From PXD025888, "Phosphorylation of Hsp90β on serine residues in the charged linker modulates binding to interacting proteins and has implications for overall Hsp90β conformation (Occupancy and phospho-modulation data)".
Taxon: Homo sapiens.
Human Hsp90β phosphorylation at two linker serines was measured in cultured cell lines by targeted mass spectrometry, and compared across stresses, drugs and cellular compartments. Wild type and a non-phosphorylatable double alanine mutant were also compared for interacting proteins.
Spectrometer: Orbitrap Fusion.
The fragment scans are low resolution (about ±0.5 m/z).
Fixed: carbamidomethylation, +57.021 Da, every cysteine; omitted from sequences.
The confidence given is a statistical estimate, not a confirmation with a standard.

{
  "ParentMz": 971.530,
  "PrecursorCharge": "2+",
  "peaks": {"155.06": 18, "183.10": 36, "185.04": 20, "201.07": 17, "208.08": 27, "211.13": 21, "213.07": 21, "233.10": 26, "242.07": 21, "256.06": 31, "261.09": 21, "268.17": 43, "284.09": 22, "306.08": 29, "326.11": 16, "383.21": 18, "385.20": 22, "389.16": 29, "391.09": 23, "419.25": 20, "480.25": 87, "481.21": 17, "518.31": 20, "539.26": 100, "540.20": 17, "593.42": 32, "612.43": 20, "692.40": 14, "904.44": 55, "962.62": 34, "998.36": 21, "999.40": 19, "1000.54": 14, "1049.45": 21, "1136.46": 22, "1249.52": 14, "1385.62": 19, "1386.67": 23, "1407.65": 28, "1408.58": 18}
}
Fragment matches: no assignments
Leading candidate: no confident match